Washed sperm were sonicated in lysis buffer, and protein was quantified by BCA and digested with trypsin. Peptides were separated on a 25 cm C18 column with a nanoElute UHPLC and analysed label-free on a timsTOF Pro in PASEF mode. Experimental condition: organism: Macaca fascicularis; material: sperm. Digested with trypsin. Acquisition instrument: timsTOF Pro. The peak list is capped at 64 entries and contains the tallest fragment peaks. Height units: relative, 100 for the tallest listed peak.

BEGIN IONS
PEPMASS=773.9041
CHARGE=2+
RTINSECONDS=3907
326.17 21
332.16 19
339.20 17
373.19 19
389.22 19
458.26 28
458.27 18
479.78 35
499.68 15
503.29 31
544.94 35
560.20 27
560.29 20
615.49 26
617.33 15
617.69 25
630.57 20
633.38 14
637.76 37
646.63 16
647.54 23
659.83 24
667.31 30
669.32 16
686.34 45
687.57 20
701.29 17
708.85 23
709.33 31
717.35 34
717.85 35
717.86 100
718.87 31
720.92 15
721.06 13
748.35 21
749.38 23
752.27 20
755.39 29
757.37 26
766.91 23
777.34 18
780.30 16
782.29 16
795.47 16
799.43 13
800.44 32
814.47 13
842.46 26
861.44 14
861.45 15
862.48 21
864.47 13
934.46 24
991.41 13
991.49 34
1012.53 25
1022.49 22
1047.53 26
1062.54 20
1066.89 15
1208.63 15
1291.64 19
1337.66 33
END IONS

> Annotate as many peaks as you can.
339.20: b3; 503.29: y4; 617.33: y5; 659.83: y11-H2O²⁺; 669.32: b6-NH3; 686.34: b6; 717.35: y12²⁺; 799.43: b7; 861.45: y7

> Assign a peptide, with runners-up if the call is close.
LPQFAEIMNQISR (probable, 90%)

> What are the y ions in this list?
y4, y5, y7 and y12.

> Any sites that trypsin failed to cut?
There are none.

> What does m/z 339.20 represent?
The identity of the m/z 339.20 peak is b3: the first 3 residues (LPQ), charge 1+.